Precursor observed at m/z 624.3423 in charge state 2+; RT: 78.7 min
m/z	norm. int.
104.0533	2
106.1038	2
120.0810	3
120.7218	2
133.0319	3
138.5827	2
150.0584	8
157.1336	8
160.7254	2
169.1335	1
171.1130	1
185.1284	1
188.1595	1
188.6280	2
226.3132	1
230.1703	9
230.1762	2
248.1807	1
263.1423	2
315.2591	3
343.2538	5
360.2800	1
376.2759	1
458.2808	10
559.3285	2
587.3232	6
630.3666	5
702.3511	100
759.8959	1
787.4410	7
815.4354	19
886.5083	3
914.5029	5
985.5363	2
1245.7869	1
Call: [+229.1629]-LDEDIVALM, 0.99
Elemental formula: C52[13C]4H95N10[15N]O18S
Monoisotopic mass: 1246.6682 Da
Organism: Drosophila melanogaster
Fragment annotation:
702.3511 b4
815.4354 b5
458.2808 b2
230.1703 intact tag
157.1336 AL-CO internal
150.0584 y1
787.4410 a5
587.3232 b3
914.5029 b6
343.2538 b1
315.2591 a1
886.5083 a6
263.1423 y2
104.0533 imm M
559.3285 a3
985.5363 b7
171.1130 VA internal
185.1284 AL internal

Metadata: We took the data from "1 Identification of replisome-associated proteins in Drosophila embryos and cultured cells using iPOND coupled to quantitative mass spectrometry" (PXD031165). The sample was taken from Drosophila melanogaster. The sample: material: whole embryos; time: 3-5 h after egg laying (post-MZT); extract: iPOND streptavidin pull-down of EdU-labelled nascent chromatin; multiplexed conditions: EdU pulse and thymidine chase replicates. Protein cleavage by trypsin. The spectra were recorded with HCD fragmentation.